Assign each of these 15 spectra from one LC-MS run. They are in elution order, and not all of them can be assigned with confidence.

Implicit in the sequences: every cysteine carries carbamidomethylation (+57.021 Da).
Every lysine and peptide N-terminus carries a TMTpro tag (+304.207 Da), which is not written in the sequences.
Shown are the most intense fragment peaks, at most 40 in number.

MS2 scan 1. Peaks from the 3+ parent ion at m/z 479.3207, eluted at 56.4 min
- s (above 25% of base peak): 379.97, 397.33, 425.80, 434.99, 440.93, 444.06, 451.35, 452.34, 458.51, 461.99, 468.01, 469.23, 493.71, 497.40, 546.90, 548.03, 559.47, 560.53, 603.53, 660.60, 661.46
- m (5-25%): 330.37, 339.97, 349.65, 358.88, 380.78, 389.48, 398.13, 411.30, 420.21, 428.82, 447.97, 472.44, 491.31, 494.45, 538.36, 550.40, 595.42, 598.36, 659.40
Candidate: GLALVQVK 0.90
Ions assigned: 451.35 [y1]; 493.71 [b7²⁺]; 379.97 [b5²⁺]; 444.06 [b6²⁺]; 339.97 [y3²⁺]; 330.37 [b4²⁺]; 550.40 [y2]; 659.40 [b4]; 389.48 [y4²⁺]

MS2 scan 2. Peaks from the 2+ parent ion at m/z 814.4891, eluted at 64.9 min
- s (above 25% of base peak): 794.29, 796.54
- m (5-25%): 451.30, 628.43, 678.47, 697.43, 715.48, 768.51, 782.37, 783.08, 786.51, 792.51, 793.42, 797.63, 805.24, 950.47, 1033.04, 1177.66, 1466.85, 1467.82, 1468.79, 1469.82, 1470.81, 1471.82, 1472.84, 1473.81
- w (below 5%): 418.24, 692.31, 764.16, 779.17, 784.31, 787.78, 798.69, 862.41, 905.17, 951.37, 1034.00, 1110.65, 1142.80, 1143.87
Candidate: NVTSMINLK 0.90
Ions assigned: 451.30 [y1]; 678.47 [y3]; 1177.66 [b8]; 950.47 [b6]; 1110.65 [y7]

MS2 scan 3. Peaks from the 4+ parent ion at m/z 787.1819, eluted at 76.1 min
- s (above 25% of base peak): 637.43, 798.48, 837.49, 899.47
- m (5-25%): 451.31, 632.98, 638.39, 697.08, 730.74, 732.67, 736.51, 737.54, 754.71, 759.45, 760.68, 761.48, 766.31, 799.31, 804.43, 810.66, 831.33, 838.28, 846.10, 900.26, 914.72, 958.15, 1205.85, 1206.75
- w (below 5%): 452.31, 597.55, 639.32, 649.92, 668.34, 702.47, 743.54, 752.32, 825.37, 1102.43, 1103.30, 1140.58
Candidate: AGQM[Oxidation]VTVWAAGAGVAHSPPSTLVWK 0.60 / another sequence or form 0.40
Ions assigned: 637.43 [y2]; 451.31 [y1]; 638.39 [y2 isotope]; 760.68 [b13²⁺]; 736.51 [y3]; 914.72 [b16²⁺]; 732.67 [b12²⁺]; 632.98 [b9²⁺]; 697.08 [b11²⁺]; 846.10 [b15²⁺]; 737.54 [y3 isotope]; 810.66 [b14²⁺]; 958.15 [b17²⁺]; 1205.85 [b22²⁺]; 452.31 [y1 isotope]

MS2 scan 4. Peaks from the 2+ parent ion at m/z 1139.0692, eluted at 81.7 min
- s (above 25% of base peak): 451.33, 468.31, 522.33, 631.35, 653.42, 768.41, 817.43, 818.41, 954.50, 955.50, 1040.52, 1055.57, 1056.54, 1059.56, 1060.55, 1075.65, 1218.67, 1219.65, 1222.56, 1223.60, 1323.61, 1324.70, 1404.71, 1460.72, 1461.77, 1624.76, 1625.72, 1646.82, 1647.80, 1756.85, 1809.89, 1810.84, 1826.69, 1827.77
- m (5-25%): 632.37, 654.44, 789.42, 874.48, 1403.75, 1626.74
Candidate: YYWGGQYTWDMAK 0.99
Ions assigned: 653.42 [y3]; 1624.76 [b10]; 1460.72 [y10]; 1461.77 [y10 isotope]; 1055.57 [y6]; 631.35 [b2]; 768.41 [y4]; 1218.67 [y7]; 817.43 [b3]; 451.33 [y1]; 1059.56 [b6]; 468.31 [b1]; 1809.89 [y12]; 1646.82 [y11]; 1222.56 [b7]; 1060.55 [b6 isotope]; 1323.61 [b8]; 1324.70 [b8 isotope]; 1219.65 [y7 isotope]; 954.50 [y5]; 1826.69 [b12]; 522.33 [y2]; 1056.54 [y6 isotope]; 818.41 [b3 isotope]; 632.37 [b2 isotope]; 874.48 [b4]; 654.44 [y3 isotope]; 1403.75 [y9]; 789.42 [a3]

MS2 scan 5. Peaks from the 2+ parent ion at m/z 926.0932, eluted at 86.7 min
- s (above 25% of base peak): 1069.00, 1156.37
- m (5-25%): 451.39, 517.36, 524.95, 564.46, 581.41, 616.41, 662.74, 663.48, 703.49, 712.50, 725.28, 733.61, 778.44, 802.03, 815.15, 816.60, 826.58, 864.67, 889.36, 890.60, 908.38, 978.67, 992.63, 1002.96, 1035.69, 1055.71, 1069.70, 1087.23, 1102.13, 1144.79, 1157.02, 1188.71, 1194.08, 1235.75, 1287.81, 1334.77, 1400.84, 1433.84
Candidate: LVVSLGTVDVLK 0.99
Ions assigned: 663.48 [y3]; 1235.75 [y9]; 1035.69 [y7]; 616.41 [b3]; 1188.71 [b9]; 451.39 [y1]; 1334.77 [y10]; 778.44 [y4]; 517.36 [b2]; 564.46 [y2]; 1433.84 [y11]; 816.60 [b5]; 1400.84 [b11]; 1055.71 [b8-H2O]; 1287.81 [b10]; 978.67 [y6]; 703.49 [b4]

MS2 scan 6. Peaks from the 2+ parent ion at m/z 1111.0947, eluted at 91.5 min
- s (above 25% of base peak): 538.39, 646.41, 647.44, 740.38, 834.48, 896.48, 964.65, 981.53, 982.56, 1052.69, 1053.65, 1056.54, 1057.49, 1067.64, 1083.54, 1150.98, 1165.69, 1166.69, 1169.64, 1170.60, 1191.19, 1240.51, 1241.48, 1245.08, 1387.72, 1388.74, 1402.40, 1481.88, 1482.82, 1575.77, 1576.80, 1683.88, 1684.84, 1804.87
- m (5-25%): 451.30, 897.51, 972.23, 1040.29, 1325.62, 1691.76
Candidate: ILDGMFAICGVSDSK 0.99
Ions assigned: 646.41 [b3]; 1056.54 [y7]; 1575.77 [y12]; 538.39 [y2]; 1052.69 [b7]; 740.38 [y4]; 1057.49 [y7 isotope]; 1165.69 [b8]; 1166.69 [b8 isotope]; 981.53 [b6]; 1169.64 [y8]; 1684.84 [b13 isotope]; 1683.88 [b13]; 1053.65 [b7 isotope]; 1240.51 [y9]; 896.48 [y6]; 834.48 [b5]; 982.56 [b6 isotope]; 647.44 [b3 isotope]; 1241.48 [y9 isotope]; 1387.72 [y10]; 1170.60 [y8 isotope]; 1481.88 [b11]; 451.30 [y1]; 1325.62 [b9]; 897.51 [y6 isotope]

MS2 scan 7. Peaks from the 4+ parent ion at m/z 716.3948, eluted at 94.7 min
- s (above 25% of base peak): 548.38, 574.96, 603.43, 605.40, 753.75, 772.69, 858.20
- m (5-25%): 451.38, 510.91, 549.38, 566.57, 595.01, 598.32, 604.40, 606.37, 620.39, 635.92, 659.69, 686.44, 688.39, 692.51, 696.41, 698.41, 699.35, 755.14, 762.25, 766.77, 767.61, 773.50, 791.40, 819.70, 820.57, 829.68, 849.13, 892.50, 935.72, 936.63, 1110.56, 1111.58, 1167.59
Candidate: MALSGQQQGPPVAEMMLALGPK 0.90
Ions assigned: 548.38 [y2]; 603.43 [b9²⁺]; 605.40 [y3]; 574.96 [b8²⁺]; 858.20 [y14²⁺]; 549.38 [y2 isotope]; 829.68 [y13²⁺]; 451.38 [y1]; 892.50 [b6]; 606.37 [y3 isotope]; 620.39 [b3]; 849.13 [y14-H2O²⁺]

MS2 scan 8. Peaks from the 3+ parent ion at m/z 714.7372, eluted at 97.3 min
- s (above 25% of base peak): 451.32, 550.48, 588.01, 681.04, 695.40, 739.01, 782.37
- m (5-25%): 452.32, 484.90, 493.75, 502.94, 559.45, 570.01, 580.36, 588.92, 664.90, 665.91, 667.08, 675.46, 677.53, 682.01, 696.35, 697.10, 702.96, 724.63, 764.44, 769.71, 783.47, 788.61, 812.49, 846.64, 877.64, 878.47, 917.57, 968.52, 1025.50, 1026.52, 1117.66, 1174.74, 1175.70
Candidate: IASVIESLGWSDEK 0.99
Ions assigned: 588.01 [b9²⁺]; 681.04 [b10²⁺]; 550.48 [b8-H2O²⁺]; 782.37 [y4]; 451.32 [y1]; 695.40 [y3]; 580.36 [y2]; 783.47 [y4 isotope]; 1025.50 [y6]; 846.64 [b13²⁺]; 1174.74 [b9]; 968.52 [y5]; 764.44 [y4-H2O]; 559.45 [b8²⁺]; 502.94 [b7²⁺]; 493.75 [b7-H2O²⁺]; 917.57 [b6]; 1175.70 [b9 isotope]; 570.01 [y7²⁺]; 724.63 [b11²⁺]; 484.90 [y5²⁺]; 1026.52 [y6 isotope]; 696.35 [y3 isotope]; 675.46 [b4]; 788.61 [b5]; 452.32 [y1 isotope]; 1117.66 [b8]

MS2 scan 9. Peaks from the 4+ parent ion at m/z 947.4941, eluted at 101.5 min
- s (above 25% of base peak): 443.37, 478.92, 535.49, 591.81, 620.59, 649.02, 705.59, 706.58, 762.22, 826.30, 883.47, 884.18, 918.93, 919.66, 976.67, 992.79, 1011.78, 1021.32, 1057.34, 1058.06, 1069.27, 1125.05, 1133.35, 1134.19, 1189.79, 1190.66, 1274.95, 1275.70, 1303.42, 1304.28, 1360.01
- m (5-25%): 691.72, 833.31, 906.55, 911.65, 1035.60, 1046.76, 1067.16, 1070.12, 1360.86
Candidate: LMHQAALLGGLIQDAPNYGWEVAQPVPHDWR 0.90
Ions assigned: 1303.42 [y23²⁺]; 1133.35 [y19²⁺]; 705.59 [b11²⁺]; 649.02 [b10²⁺]; 535.49 [b7²⁺]; 1189.79 [y20²⁺]; 762.22 [b12²⁺]; 478.92 [b6²⁺]; 826.30 [b13²⁺]; 1069.27 [y18²⁺]; 1274.95 [y22²⁺]; 620.59 [b9²⁺]; 1011.78 [y17²⁺]; 918.93 [b15²⁺]; 443.37 [b5²⁺]; 1360.01 [y24²⁺]; 591.81 [b8²⁺]; 883.47 [b14²⁺]; 906.55 [y7]

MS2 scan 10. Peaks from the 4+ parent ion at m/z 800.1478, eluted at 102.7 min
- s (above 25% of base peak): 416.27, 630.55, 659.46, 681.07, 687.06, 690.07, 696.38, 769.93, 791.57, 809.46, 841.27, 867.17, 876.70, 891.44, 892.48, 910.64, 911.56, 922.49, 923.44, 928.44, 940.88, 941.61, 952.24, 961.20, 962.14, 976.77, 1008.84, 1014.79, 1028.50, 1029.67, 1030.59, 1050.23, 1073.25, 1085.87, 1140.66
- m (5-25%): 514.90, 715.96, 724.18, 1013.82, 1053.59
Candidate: DLYILMSHTSGSAAEAFAHTMQDLQR 0.99
Ions assigned: 961.20 [y18²⁺]; 928.44 [b23³⁺]; 922.49 [b5]; 910.64 [y17²⁺]; 1029.67 [y19²⁺]; 1085.87 [b18²⁺]; 690.07 [b9²⁺]; 976.77 [b16²⁺]; 891.44 [y7]; 1073.25 [y20²⁺]; 659.46 [y5 or y11²⁺]; 1028.50 [y8]; 809.46 [b4]; 769.93 [b19³⁺]; 696.38 [b3]; 923.44 [b5 isotope]; 892.48 [y7 isotope]; 1050.23 [b17²⁺]; 841.27 [b13²⁺]; 867.17 [y16²⁺]; 416.27 [y3]; 630.55 [b8-H2O²⁺]; 876.70 [b14²⁺]; 940.88 [b15²⁺]; 687.06 [y19³⁺]; 1140.66 [b7]; 514.90 [y8²⁺]; 715.96 [y20³⁺]; 1053.59 [b6]

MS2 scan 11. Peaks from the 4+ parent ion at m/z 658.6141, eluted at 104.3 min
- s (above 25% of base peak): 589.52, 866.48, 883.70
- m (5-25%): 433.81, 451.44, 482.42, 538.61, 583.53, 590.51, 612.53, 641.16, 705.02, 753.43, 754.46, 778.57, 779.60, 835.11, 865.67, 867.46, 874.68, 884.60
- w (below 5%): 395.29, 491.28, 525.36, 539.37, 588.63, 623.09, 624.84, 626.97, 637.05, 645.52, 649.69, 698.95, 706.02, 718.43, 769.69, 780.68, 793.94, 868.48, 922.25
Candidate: SVFDIPIFTEEFLNHSK 0.99
Ions assigned: 589.52 [y12³⁺]; 883.70 [y12²⁺]; 866.48 [b5]; 778.57 [y10²⁺]; 753.43 [b4]; 867.46 [b5 isotope]; 705.02 [y9²⁺]; 583.53 [y12-H2O³⁺]; 835.11 [y11²⁺]; 754.46 [b4 isotope]; 451.44 [y1]; 612.53 [b8²⁺]; 865.67 [b12²⁺]; 922.25 [b13²⁺]; 491.28 [b2]

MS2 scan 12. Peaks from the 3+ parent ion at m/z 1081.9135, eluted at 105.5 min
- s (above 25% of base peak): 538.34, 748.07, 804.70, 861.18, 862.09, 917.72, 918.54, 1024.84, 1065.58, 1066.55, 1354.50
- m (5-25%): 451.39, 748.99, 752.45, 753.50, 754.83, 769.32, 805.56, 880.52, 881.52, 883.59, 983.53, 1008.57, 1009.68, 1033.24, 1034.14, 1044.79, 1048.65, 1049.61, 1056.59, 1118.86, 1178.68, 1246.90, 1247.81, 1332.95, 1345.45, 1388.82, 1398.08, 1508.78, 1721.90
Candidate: GGCVDSTNQSLALLLMTLGQQDVSK 0.90
Ions assigned: 861.18 [b14²⁺]; 917.72 [b15²⁺]; 804.70 [b13²⁺]; 1065.58 [y7]; 748.07 [b12²⁺]; 538.34 [y2]; 1066.55 [y7 isotope]; 752.45 [y4]; 880.52 [y5]; 1008.57 [y6]; 451.39 [y1]; 1048.65 [y7-NH3]; 1118.86 [b19²⁺]; 1009.68 [y6 isotope]; 1246.90 [b21²⁺]; 881.52 [y5 isotope]; 753.50 [y4 isotope]; 1178.68 [y8]

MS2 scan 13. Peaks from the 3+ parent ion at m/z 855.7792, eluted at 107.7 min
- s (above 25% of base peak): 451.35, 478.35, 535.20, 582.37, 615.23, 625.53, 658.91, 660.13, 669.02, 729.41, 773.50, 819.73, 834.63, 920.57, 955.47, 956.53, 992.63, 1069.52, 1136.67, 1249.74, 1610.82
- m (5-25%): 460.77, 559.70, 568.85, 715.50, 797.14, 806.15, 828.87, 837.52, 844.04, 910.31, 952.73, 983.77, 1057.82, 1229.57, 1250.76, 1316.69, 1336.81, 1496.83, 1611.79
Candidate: LLELFTDLSCNPEM[Oxidation]MK 0.98
Ions assigned: 955.47 [y5]; 478.35 [y5²⁺]; 669.02 [b9²⁺]; 625.53 [b8²⁺]; 451.35 [y1]; 1249.74 [b8]; 658.91 [y8²⁺]; 582.37 [y2]; 1069.52 [y6]; 1610.82 [b11]; 773.50 [b4]; 992.63 [b14²⁺]; 956.53 [y5 isotope]; 535.20 [y6²⁺]; 729.41 [y3]; 1136.67 [b7]; 615.23 [y7²⁺]; 920.57 [b5]; 1057.82 [b15²⁺]; 460.77 [b5²⁺]; 1229.57 [y7]; 568.85 [b7²⁺]; 1611.79 [b11 isotope]; 1336.81 [b9]; 1250.76 [b8 isotope]; 806.15 [b11²⁺]; 797.14 [b11-H2O²⁺]; 1316.69 [y8]; 1496.83 [b10]; 983.77 [b14-H2O²⁺]; 715.50 [y9²⁺]

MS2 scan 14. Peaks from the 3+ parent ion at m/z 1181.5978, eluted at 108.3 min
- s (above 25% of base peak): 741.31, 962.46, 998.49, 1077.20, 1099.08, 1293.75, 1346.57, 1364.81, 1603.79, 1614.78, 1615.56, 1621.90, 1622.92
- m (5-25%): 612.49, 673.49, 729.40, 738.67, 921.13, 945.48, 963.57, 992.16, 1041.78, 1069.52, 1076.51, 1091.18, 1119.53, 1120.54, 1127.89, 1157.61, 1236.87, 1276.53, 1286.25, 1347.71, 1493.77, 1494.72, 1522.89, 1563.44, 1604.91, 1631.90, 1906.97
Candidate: LLAAGQLADALSQFHAAVDGDPDNYIAYYR 0.90
Ions assigned: 962.46 [y7]; 1077.20 [y8]; 1099.08 [b19²⁺]; 1603.79 [b28²⁺]; 1346.57 [y11]; 921.13 [b15²⁺]; 963.57 [y7 isotope]; 1157.61 [b9]; 1041.78 [b18²⁺]; 1563.44 [y29²⁺]; 945.48 [y7-NH3]; 992.16 [b17²⁺]; 1631.90 [y14]; 1127.89 [b20²⁺]; 673.49 [b4]; 1347.71 [y11 isotope]

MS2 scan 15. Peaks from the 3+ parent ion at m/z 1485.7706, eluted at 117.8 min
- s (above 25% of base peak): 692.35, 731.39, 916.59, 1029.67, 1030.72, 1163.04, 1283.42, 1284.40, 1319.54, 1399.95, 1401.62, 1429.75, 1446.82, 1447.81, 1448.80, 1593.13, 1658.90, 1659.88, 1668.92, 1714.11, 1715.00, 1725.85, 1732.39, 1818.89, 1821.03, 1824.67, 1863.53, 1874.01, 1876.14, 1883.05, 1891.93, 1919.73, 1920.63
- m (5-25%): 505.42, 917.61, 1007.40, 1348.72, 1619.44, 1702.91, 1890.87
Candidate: LSLLGGALPM[Oxidation]FELVELQPSHLACPDVLNLSLDSSDVER 0.90
Ions assigned: 1029.67 [b8]; 692.35 [y6]; 916.59 [b7]; 1714.11 [y30²⁺]; 1319.54 [b22²⁺]; 1446.82 [y13]; 731.39 [b4]; 1658.90 [y15]; 1283.42 [y23²⁺]; 1919.73 [y35²⁺]; 1030.72 [b8 isotope]; 1659.88 [y15 isotope]; 1163.04 [y21²⁺]; 1429.75 [y13-NH3]; 1818.89 [y16]; 1007.40 [y9]; 505.42 [b2]; 917.61 [b7 isotope]

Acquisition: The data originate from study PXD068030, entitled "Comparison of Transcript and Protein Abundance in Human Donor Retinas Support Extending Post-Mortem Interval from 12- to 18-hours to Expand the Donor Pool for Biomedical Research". The sample analysed here came from Homo sapiens. Sample conditions: material: retina (macular punch inferior to fovea); mixed in multiplex: post-mortem interval 12 h and 18 h, 7 donors; fraction: high pH fraction 33% acetonitrile. Proteolysis was carried out with trypsin. Instrument used: Orbitrap Eclipse. Fragmentation used: CID. Fragment tolerance: 0.5 m/z.